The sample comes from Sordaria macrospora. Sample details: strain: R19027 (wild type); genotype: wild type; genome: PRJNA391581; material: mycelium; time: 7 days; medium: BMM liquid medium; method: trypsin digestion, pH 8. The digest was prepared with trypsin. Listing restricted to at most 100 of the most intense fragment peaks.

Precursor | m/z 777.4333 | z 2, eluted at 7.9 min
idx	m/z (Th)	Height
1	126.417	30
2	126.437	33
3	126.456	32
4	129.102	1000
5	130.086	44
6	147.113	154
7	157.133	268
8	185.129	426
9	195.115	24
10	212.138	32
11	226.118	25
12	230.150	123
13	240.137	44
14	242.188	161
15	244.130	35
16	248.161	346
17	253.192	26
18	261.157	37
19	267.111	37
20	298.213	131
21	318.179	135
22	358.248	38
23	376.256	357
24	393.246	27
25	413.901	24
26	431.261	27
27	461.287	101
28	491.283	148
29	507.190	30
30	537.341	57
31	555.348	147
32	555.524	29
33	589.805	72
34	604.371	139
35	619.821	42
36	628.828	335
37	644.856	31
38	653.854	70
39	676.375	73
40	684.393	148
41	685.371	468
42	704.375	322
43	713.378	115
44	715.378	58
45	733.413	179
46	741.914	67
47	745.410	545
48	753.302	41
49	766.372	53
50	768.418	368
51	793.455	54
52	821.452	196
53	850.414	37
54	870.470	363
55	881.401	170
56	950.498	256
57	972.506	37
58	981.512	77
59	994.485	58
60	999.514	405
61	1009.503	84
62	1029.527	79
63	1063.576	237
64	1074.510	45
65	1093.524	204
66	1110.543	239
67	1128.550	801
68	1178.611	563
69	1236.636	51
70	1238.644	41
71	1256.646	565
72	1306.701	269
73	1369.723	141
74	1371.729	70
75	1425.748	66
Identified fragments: 129.10 y1-H2O | 130.09 y1-NH3 | 147.11 y1 | 157.13 a2 | 185.13 b2 | 230.15 y2-H2O | 242.19 internal IK | 244.13 internal DK | 248.16 y2 | 267.11 internal EH | 298.21 b3 | 358.25 y3-H2O | 376.26 y3 | 491.28 y4 | 537.34 b5-H2O | 555.35 b5 | 589.81 b10²⁺ | 604.37 y5 | 619.82 y10-H2O²⁺ | 628.83 y10²⁺ | 644.86 b11-H2O²⁺ | 653.85 b11²⁺ | 684.39 b6 | 685.37 y11²⁺ | 704.38 b12²⁺ | 733.41 y6 | 741.91 y12²⁺ | 768.42 prec-H2O²⁺ | 793.46 a7 | 821.45 b7 | 870.47 y7 | 950.50 b8 | 981.51 y8-H2O | 999.51 y8 | 1063.58 b9 | 1110.54 y9-H2O | 1128.55 y9 | 1178.61 b10 | 1238.64 y10-H2O | 1256.65 y10 | 1306.70 b11 | 1369.72 y11
Candidate: ALIKEEHELDKTK (0.99)
Modified residues: none
Formula: C68H116N18O23
Calculated monoisotopic mass: 1552.8461 Da
Mass error: +3.8 ppm
Bonds covered: 12 of 12
Protein match: Uncharacterized protein (SMACR_00634, A0A8S8ZTG5)
Species: Sordaria macrospora
Measured neutral mass: 1552.852 Da
Residues whose order the peaks leave open: none
Likely interfering peptide: KGFKGSVANM(ox)SLGGGK (2+), giving 261.16 y3 | 318.18 y4 | 431.26 y5 | 461.29 b4 | 850.41 y9 | 1236.64 b12